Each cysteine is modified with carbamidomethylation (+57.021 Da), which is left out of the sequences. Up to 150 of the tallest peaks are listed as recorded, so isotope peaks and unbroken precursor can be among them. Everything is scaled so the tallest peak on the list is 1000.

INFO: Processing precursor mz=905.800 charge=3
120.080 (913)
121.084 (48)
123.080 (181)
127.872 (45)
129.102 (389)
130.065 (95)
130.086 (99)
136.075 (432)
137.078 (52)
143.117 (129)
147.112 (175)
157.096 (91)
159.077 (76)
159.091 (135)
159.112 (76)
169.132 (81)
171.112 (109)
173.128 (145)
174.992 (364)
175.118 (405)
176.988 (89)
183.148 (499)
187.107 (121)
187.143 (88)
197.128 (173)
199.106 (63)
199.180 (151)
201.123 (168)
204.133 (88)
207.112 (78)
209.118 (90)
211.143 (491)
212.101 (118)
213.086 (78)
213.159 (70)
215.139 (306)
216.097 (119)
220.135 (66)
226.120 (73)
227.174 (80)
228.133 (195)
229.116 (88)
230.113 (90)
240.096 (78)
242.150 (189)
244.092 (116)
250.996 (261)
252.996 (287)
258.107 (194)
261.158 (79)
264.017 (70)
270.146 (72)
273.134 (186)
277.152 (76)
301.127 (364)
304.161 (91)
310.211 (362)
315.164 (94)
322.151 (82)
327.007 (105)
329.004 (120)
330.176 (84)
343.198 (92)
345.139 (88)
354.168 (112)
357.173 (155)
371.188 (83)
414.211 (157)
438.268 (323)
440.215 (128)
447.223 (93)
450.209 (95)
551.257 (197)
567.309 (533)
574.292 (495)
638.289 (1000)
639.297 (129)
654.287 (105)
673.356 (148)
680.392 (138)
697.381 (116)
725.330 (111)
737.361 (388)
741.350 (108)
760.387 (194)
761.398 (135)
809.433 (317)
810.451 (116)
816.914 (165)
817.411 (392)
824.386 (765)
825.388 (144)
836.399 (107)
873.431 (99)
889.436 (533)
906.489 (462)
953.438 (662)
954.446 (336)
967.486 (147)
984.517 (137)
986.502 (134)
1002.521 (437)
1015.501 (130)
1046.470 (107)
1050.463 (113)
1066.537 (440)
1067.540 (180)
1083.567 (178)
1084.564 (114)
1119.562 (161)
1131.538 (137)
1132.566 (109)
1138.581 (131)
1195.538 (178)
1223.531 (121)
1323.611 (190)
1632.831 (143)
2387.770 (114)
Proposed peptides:
  NWINETILVPLVQEIESVSTQM[Oxidation]R (99%)
Modified residues: oxidation on M22
Bond coverage: 15 of 22
From protein: Transmembrane protein 209 (TMEM209, Q96SK2)
Protein positions: 341-363
Protein's organism: Homo sapiens
Order taken from the database: N1-W2, N4-L8, P10-V12
Peak annotations:
m/z 159.091: W immonium
m/z 175.118: y(1)
m/z 273.134: a(2)
m/z 301.127: b(2)
m/z 310.211: internal LVP
m/z 322.151: y(2)
m/z 345.139: internal NET
m/z 357.173: internal INE
m/z 371.188: internal QEI
m/z 414.211: b(3)
m/z 438.268: internal PLVQ
m/z 450.209: y(3)
m/z 551.257: y(4)
m/z 567.309: internal PLVQE
m/z 574.292: y(5)-64
m/z 638.289: y(5)
m/z 639.297: y(5) 13C
m/z 673.356: y(6)-64
m/z 680.392: internal PLVQEI
m/z 737.361: y(6)
m/z 760.387: y(7)-64
m/z 761.398: y(7)-64 13C
m/z 816.914: y(14)^2
m/z 824.386: y(7)
m/z 825.388: y(7) 13C
m/z 889.436: y(8)-64
m/z 953.438: y(8)
m/z 954.446: y(8) 13C
m/z 967.486: b(8)-17
m/z 984.517: b(8)
m/z 1002.521: y(9)-64
m/z 1066.537: y(9)
m/z 1067.540: y(9) 13C
m/z 1083.567: b(9)
m/z 1084.564: b(9) 13C
m/z 1195.538: y(10)
m/z 1323.611: y(11)
m/z 1632.831: y(14)

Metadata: Source organism: Homo sapiens. Sample details: run type: fraction series; strain: HEK293; material: cells; dose: 1 mg peptide; fraction: 02. The protease here was trypsin. The technique used to fragment the peptides was HCD.